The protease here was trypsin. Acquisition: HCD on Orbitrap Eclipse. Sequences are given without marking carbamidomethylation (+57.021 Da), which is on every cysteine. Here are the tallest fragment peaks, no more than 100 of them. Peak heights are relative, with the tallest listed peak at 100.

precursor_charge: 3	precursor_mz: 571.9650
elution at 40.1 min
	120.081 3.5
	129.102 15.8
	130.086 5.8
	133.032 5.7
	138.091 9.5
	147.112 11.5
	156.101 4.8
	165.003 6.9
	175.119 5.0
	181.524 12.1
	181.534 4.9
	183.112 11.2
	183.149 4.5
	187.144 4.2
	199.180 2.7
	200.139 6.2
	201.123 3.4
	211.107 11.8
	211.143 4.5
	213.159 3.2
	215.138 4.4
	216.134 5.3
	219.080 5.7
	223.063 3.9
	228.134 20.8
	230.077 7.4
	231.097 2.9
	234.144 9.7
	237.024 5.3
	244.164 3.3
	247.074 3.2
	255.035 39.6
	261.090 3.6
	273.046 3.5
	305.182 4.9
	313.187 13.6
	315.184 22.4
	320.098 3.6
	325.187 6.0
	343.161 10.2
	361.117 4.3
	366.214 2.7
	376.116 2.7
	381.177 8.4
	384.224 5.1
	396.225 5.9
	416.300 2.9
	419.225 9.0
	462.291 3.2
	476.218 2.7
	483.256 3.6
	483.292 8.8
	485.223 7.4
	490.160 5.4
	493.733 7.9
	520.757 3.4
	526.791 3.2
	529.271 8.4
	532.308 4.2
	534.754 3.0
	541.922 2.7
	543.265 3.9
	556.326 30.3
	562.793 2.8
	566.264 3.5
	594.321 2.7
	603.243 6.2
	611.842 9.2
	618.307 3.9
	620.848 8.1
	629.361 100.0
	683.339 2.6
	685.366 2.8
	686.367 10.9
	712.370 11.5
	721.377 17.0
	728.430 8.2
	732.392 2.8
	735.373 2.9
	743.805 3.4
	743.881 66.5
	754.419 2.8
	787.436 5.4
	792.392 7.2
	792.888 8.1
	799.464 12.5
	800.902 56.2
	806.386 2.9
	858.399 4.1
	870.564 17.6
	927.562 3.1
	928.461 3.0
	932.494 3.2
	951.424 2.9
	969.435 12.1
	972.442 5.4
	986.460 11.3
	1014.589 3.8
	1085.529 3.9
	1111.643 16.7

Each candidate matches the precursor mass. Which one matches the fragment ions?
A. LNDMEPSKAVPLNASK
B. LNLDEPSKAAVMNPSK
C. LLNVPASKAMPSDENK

A
Per candidate, the matched b and y ions number 24 for A, 5 for B and 2 for C.

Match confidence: 99%
Interpreted peaks: 629.36: y6+ | 743.88: y14++ | 800.90: y15++ | 556.33: y11++ | 315.18: y6++ | 228.13: b2+ | 1111.64: y11+ | 129.10: y1-H2O+ | 313.19: internal PSK | 799.46: y8+ | 969.44: b9-NH3+ | 211.11: b2-NH3+ | 147.11: y1+ | 986.46: b9+ | 686.37: y13++ | 343.16: b3+ | 234.14: y2+ | 611.84: y12-H2O++ | 419.23: y4+ | 483.29: internal PSKAV | 728.43: y7+ | 620.85: y12++ | 792.89: y15-NH3++ M+1 | 493.73: b9++ | 230.08: internal ND | 485.22: b9-NH3++ | 792.39: y15-NH3++ | 200.14: a2+ | 603.24: b5+ | 325.19: internal PLN | 396.23: internal PLNA | 130.09: y1-NH3+ | 219.08: internal DM-CO | 490.16: internal NDME | 216.13: y2-H2O+ | 384.22: internal PSKA | 305.18: y3+ | 183.15: internal PL-CO | 211.14: internal PL | 361.12: internal NDM | 532.31: y5+ | 1085.53: b10+ | 543.27: b10++ | 1014.59: y10+ | 483.26: internal PLNAS | 261.09: internal ME | 247.07: internal DM | 927.56: y9+ | 534.75: b10-NH3++ | 735.37: y14-NH3++ | 376.12: internal DME